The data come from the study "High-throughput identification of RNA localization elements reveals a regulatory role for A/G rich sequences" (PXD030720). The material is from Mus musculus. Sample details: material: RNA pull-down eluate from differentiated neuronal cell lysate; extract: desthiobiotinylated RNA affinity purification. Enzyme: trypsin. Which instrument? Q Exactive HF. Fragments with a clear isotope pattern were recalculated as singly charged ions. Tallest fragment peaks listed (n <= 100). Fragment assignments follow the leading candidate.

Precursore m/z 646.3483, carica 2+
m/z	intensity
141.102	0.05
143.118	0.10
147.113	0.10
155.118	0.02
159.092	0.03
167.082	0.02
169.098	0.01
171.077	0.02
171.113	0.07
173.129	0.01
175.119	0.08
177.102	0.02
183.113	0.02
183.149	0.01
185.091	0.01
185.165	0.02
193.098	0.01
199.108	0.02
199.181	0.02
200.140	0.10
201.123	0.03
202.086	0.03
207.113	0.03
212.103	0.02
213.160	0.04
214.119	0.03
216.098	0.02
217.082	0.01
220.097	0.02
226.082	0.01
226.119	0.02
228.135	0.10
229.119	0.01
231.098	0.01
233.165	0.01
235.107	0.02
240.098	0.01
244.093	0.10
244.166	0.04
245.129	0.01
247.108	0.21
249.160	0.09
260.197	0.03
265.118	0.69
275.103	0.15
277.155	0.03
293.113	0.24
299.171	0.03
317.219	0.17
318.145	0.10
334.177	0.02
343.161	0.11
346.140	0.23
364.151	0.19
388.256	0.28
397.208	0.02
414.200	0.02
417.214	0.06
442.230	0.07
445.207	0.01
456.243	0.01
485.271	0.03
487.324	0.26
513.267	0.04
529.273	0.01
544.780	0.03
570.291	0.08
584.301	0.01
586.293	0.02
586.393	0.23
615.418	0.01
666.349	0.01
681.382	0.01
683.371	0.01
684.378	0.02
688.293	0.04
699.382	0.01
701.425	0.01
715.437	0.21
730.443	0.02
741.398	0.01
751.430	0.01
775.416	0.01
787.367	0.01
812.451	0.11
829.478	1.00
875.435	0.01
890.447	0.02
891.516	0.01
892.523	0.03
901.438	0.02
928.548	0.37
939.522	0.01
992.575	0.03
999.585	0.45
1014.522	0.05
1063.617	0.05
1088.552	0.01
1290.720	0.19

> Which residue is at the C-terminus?
Lysine (K)

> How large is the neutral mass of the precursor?
Computed: 1290.682 Da. Method: (m/z − 1.00728) × 2.

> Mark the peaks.
143.118 → internal AV-28
147.113 → y1
171.113 → internal AV
201.123 → internal EV-28
207.113 → internal YA-28
214.119 → internal VN
216.098 → internal NE-28
226.082 → internal NE-18
228.135 → internal VAG
229.119 → internal EV
235.107 → internal YA
244.093 → internal NE
260.197 → y2
265.118 → a2
275.103 → b2-18
293.113 → b2
317.219 → y3
334.177 → internal YAV
343.161 → internal VNE
346.140 → b3-18
364.151 → b3
388.256 → y4
414.200 → internal AVNE
442.230 → internal VNEV
445.207 → b4-18
487.324 → y5
586.393 → y6
688.293 → b6-18
715.437 → y7
787.367 → b7-18
812.451 → y8-17
829.478 → y8
928.548 → y9
999.585 → y10

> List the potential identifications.
EYAVNEVVAGIK - 0.99